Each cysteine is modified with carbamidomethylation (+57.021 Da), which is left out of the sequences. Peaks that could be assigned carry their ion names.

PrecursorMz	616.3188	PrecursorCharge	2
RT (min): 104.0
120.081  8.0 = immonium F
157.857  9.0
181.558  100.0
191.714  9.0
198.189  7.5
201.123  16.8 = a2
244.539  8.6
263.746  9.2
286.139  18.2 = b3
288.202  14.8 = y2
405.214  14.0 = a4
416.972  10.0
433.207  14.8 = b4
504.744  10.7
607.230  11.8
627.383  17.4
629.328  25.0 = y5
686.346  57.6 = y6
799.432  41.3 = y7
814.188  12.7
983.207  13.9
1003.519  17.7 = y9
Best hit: DLGFLGPEDLR
Assignment confidence: 99%
Alternatives: none found
Share of listed intensity explained: 51%; Bond coverage: 6 of 10; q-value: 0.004; Protein: Hypoxia up-regulated protein 1 (Hyou1, Q9JKR6); Residues: 499-509; Neutral mass: 1230.623 Da; Peptide ends: one end was not made by the enzyme; Stretches of unproven order: D1-L2, P7-D9, L10-R11

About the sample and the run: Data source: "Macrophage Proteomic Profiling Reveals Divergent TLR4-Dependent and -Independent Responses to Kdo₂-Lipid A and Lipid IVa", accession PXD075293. The analysed material came from Mus musculus. Immortalized mouse bone-marrow-derived macrophages were stimulated with hexa-acylated Kdo2-lipid A or tetra-acylated lipid IVa extracellularly, by transfection, or by Pam3CSK4 priming followed by transfection (non-canonical inflammasome stimulation), and profiled by label-free proteomics. These runs are a pilot comparing acyloxyacyl hydrolase (AOAH) knockout and wild-type macrophages under double stimulation with Kdo2-lipid A. Conditions of this sample: strain: immortalized bone-marrow-derived macrophages (iBMDM); material: cells; genotype: AOAH knockout; treatment: Pam3CSK4 priming then transfected Kdo2-lipid A (double stimulation); time: 6 h priming then 24 h transfection. The proteins had been digested by trypsin. Spectra were acquired by HCD fragmentation; the instrument was LTQ Orbitrap Elite.